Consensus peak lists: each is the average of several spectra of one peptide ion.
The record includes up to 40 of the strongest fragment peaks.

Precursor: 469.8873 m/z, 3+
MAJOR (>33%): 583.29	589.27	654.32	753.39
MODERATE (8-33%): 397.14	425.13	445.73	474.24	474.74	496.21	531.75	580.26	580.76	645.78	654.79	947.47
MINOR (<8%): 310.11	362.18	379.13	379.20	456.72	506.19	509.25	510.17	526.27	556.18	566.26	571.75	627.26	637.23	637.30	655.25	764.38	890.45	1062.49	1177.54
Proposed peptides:
1) VMN(+0.98)N(+0.98)GHVAGFFGR	0.99
Mods: deamidation on N3 and deamidation on N4; Elemental formula: C62H90N18O18S; Calculated mass: 1406.6401 Da; Share of listed intensity explained: 84%; Backbone bonds with an ion: 10 of 12; Residues whose order the peaks leave open: F11-R13
Labelled peaks: {"int N(+0.98)GH": 310.11, "y3-NH3": 362.18, "y3": 379.20, "int N(+0.98)N(+0.98)GH": 425.13, "y8(2+)": 445.73, "y9(2+)": 474.24, "y9(2+)+i": 474.74, "y4-NH3": 509.25, "y4": 526.27, "y10(2+)": 531.75, "y5-NH3": 566.26, "y11-NH3(2+)": 580.76, "y5": 583.29, "y11(2+)": 589.27, "b6-H2O": 637.23, "y6-NH3": 637.30, "y6": 654.32, "y12(2+)": 654.79, "b6": 655.25, "y7": 753.39, "y8": 890.45, "y9": 947.47, "y10": 1062.49, "y11": 1177.54}

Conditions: The sample is from Zea mays. Fragmentation technique: CID.